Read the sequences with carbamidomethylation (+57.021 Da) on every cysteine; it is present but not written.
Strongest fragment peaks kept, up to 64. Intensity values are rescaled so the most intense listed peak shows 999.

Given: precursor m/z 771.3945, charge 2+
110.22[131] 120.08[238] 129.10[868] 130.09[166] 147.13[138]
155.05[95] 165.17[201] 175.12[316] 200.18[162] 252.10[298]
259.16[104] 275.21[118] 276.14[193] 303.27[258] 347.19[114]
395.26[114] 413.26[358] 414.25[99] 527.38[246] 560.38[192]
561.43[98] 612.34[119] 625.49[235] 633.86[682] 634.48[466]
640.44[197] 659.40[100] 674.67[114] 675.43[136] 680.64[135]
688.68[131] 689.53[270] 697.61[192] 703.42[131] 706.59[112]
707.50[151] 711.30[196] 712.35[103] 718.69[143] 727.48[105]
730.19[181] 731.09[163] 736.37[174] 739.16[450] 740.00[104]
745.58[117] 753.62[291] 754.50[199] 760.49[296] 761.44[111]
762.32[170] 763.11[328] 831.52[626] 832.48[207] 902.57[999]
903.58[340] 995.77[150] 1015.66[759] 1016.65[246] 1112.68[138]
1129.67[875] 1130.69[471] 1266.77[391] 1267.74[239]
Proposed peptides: {"FQHNLAAAEQEKR": "99%"}
Calculated monoisotopic mass: 1540.7746 Da | Error: -0.1 ppm | Backbone bonds with an ion: 10 of 12 | Neutral mass: 1540.774 Da | Stretches of unproven order: F1-Q2, Q10-E11
Fragment ions:
110.22[131](imm H) 120.08[238](unknown) 129.10[868](unknown) 130.09[166](unknown) 147.13[138](unknown)
155.05[95](unknown) 165.17[201](unknown) 175.12[316](y_1) 200.18[162](unknown) 252.10[298](unknown)
259.16[104](b_2-NH3) 275.21[118](unknown) 276.14[193](b_2) 303.27[258](y_2) 347.19[114](unknown)
395.26[114](b_3-H2O) 413.26[358](b_3) 414.25[99](b_3 iso1) 527.38[246](b_4) 560.38[192](y_4)
561.43[98](unknown) 612.34[119](a_5) 625.49[235](unknown) 633.86[682](y_11++) 634.48[466](unknown)
640.44[197](b_5) 659.40[100](unknown) 674.67[114](unknown) 675.43[136](unknown) 680.64[135](unknown)
688.68[131](unknown) 689.53[270](y_5) 697.61[192](unknown) 703.42[131](unknown) 706.59[112](unknown)
707.50[151](unknown) 711.30[196](b_6) 712.35[103](b_6 iso1) 718.69[143](unknown) 727.48[105](unknown)
730.19[181](unknown) 731.09[163](unknown) 736.37[174](unknown) 739.16[450](unknown) 740.00[104](unknown)
745.58[117](unknown) 753.62[291](unknown) 754.50[199](unknown) 760.49[296](y_6) 761.44[111](y_6 iso1)
762.32[170](unknown) 763.11[328](unknown) 831.52[626](y_7) 832.48[207](y_7 iso1) 902.57[999](y_8)
903.58[340](y_8 iso1) 995.77[150](unknown) 1015.66[759](y_9) 1016.65[246](y_9 iso1) 1112.68[138](y_10-NH3)
1129.67[875](y_10) 1130.69[471](y_10 iso1) 1266.77[391](y_11) 1267.74[239](y_11 iso1)

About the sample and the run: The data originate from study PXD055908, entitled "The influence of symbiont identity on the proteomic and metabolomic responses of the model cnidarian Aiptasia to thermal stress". This one is from Exaiptasia diaphana. Recorded for this sample: material: host tissue fraction (symbionts removed). The proteins were cleaved with trypsin. Acquisition details: instrument Orbitrap Fusion Lumos, fragmentation HCD. Fragment masses are of low resolution, good to about 0.5 m/z.